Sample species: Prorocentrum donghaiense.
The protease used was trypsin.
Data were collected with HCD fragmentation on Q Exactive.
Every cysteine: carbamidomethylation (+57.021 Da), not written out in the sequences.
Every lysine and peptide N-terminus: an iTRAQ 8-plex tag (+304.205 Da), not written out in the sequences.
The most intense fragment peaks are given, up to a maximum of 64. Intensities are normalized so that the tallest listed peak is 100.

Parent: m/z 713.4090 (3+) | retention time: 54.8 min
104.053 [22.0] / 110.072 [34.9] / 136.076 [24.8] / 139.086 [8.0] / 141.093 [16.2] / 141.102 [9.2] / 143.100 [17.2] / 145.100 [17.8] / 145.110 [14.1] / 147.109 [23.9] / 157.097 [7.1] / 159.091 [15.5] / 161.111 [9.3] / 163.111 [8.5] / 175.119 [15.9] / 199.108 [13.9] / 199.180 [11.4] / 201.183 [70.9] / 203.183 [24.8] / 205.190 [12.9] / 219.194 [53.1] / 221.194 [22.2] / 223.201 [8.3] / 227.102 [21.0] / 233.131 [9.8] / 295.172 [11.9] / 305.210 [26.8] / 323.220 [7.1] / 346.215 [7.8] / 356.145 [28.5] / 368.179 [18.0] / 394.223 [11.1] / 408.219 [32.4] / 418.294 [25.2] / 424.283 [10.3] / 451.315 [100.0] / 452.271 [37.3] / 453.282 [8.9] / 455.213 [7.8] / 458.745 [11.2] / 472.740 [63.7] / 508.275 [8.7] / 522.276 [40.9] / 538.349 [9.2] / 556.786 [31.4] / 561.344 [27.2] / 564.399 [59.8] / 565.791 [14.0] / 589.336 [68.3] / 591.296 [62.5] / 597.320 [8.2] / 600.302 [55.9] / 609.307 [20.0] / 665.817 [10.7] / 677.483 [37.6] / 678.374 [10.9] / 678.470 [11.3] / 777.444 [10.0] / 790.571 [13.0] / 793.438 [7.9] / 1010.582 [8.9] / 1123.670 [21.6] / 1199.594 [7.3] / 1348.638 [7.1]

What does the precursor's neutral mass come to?
2137.205 Da, calculated as (m/z − 1.00728) × 3.

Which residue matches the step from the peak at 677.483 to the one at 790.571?
The peaks are 113.088 apart, matching leucine or isoleucine (L/I) with residue mass 113.084.

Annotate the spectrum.
imm. M at 104.053, imm. H at 110.072, internal PE-CO at 199.108, internal PE at 227.102, b2 2+ at 295.172, cleaved tag at 305.210, internal PEE at 356.145, b4 2+ at 408.219, a1 at 424.283, y1 at 451.315, internal PEEV at 455.213, b5 2+ at 472.740, b6 2+ at 522.276, b7-H2O 2+ at 556.786, a2 at 561.344, y2 at 564.399, b7 2+ at 565.791, b2 at 589.336, b8-H2O 2+ at 600.302, b8 2+ at 609.307, b9-H2O 2+ at 665.817, y3 at 677.483, y4 at 790.571, b8-H2O at 1199.594, b9 at 1348.638

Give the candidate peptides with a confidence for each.
1) FHPEEVSSMILLK (prob. 99%)

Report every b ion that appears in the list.
b2, b4, b5, b6, b7, b8 and b9.

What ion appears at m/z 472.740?
m/z 472.740 is identified as b5 2+, representing the first 5 residues (FHPEE), charge 2+.

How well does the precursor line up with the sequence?
Using the theoretical m/z of 713.4095, one obtains an error of -0.7 ppm.

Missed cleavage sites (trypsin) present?
No missed cleavages.